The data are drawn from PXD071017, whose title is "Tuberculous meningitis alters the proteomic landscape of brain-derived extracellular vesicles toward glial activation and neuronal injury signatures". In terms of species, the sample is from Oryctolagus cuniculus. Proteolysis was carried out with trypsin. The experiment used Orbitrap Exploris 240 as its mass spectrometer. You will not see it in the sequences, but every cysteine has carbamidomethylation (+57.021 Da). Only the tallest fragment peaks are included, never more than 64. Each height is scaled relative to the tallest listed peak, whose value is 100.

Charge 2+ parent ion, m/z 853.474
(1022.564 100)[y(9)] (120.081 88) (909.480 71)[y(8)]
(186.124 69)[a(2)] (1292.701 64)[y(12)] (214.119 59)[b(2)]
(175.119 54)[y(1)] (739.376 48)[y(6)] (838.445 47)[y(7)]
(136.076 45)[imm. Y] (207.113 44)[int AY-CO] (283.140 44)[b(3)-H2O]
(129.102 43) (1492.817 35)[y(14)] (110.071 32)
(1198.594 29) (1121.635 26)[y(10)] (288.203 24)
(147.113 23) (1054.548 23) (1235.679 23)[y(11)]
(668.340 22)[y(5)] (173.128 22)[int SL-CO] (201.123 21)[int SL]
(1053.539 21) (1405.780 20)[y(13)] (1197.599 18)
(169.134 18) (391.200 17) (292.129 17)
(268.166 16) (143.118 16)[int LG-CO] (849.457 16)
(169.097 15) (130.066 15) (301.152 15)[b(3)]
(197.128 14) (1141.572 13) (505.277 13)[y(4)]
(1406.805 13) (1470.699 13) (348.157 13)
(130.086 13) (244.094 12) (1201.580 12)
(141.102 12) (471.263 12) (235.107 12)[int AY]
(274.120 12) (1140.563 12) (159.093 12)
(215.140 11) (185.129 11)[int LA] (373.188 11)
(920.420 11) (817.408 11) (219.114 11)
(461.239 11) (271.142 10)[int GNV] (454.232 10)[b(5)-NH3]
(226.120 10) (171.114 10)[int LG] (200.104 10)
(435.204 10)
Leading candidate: NVSLGNVLAVAYTTQR (prob. 90%)
Mods: none
Calculated mass: 1704.9159 Da
Share of listed intensity explained: 58%
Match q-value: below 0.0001
Protein: Dipeptidyl peptidase 3 (DPP3, G1T090)
Measured neutral mass: 1704.933 Da